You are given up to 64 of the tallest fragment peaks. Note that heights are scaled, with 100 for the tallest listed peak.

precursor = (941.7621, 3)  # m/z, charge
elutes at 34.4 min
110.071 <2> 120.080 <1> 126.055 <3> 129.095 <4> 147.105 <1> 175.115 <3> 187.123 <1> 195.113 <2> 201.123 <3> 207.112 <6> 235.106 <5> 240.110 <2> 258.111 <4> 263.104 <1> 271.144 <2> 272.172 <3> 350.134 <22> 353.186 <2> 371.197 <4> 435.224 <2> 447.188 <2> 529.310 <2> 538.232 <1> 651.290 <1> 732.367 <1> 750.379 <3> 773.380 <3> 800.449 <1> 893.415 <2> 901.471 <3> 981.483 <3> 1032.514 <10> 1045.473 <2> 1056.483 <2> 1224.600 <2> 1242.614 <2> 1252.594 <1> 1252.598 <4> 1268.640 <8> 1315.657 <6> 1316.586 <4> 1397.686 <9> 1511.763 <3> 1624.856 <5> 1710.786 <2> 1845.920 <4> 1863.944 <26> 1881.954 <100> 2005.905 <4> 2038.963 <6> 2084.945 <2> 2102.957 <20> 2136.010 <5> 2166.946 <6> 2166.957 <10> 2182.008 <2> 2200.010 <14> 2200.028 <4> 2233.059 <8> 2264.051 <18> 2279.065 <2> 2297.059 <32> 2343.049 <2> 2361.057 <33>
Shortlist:
#1 SFDIPPPPM(ox)DKEHPYYQNISM(ox)ER (90%)
Bonds covered: 10 of 22 | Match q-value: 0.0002 | Order not fixed by the main ion series: S1-F2, P7-D10, K11-H13, P14-Y15, Q17-I19, S20-R23
Fragment assignments:
  538.23 y4
  893.42 y7
  1056.48 y8
  1316.59 y10
  1710.79 y13
  2166.96 y17
  2264.05 y18
  2361.06 y19
  235.11 b2
  350.13 b3
  1252.59 y10-CH4SO
  2005.91 y16-CH4SO
  2102.96 y17-CH4SO
  2200.01 y18-CH4SO
  2297.06 y19-CH4SO
  2343.05 y19-H2O
  207.11 a2
  110.07 imm. H
  120.08 imm. F

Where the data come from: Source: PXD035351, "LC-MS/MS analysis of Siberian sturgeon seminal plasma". The sample is from Acipenser baerii. Digested with trypsin. The measurements were made on Orbitrap Exploris 480.